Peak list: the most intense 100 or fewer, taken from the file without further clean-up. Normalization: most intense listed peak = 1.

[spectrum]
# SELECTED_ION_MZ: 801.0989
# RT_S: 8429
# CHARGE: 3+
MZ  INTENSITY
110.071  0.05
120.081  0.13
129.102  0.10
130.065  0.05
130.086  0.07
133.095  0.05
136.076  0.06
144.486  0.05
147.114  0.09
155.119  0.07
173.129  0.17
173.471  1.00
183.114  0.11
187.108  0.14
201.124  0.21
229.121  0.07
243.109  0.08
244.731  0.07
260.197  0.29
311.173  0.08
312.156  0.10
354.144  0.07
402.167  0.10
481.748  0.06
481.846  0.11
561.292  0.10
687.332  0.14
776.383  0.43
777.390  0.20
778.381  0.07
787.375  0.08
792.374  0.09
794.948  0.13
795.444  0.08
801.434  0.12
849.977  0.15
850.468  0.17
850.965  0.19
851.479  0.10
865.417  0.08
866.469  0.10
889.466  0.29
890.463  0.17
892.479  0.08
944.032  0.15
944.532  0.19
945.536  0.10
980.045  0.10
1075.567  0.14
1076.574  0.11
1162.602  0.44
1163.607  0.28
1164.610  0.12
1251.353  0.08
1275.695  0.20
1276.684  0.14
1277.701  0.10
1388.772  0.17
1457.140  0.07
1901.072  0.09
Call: LSENAGIQSLLLSK[+58.0055]ISQDADLK (75%)
Fragment annotation:
| m/z | ion |
|---|---|
| 129.102 | y1-H2O |
| 130.086 | y1-NH3 |
| 147.114 | y1 |
| 173.129 | a2 |
| 183.114 | b2-H2O |
| 201.124 | b2 |
| 229.121 | internal DL |
| 243.109 | internal NAG |
| 260.197 | y2 |
| 312.156 | b3-H2O |
| 402.167 | internal SENA |
| 561.292 | y5 |
| 776.383 | y7 |
| 777.390 | y7 13C |
| 794.948 | y14++ |
| 795.444 | y14++ 13C |
| 849.977 | y15-H2O++ |
| 850.468 | y15-NH3++ |
| 850.965 | y15-NH3++ 13C |
| 889.466 | y8 |
| 890.463 | y8 13C |
| 944.032 | y17++ |
| 944.532 | y17++ 13C |
| 1075.567 | y9 |
| 1076.574 | y9 13C |
| 1162.602 | y10 |
| 1163.607 | y10 13C |
| 1164.610 | y10 13C2 |
| 1275.695 | y11 |
| 1388.772 | y12 |

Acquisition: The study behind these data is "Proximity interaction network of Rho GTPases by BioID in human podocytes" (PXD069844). Taxonomy: Homo sapiens. Sample conditions: material: immortalized podocytes, streptavidin pulldown; treatment: BioID bait Rac1; genotype: wild type. Protease: trypsin. Acquired on Orbitrap Fusion.